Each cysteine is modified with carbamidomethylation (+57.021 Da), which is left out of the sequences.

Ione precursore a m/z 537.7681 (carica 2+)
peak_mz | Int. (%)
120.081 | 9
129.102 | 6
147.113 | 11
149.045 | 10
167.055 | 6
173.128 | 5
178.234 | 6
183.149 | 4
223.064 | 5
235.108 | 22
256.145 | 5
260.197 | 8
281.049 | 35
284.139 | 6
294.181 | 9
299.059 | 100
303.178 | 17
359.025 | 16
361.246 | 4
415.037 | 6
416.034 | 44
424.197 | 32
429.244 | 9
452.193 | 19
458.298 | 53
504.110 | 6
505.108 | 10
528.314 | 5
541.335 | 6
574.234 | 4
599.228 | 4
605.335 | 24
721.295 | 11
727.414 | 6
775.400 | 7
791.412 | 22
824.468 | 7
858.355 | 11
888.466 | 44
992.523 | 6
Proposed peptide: EGPWM(ox)PTLK
Est. probability: 0.99
Alternatives: nothing close
Modifications: oxidation on M5; Elemental formula: C49H75N11O14S; Cleavages seen: 7 of 8; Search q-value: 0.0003; Residues the ladder does not order: E1-G2
Ions assigned: y4 458.298 | y7 888.466 | y5 605.335 | y6 791.412 | b4-H2O 452.193 | y1 147.113 | y2 260.197 | y7-CH4SO 824.468 | y6-CH4SO 727.414 | y1-H2O 129.102 | y5-CH4SO 541.335 | b5-H2O 599.228 | y3 361.246

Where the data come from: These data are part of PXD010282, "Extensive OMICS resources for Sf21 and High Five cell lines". The study covers Spodoptera frugiperda and Trichoplusia ni. Sample conditions: strain: High Five; material: cells; extract: tryptic peptides, high pH reversed-phase prefractionated; method: MaxQuant Andromeda peak list, HCD FTMS. Proteins were proteolysed with trypsin. Multiply charged fragments may be listed at their singly charged m/z, since the data were charge-deconvoluted.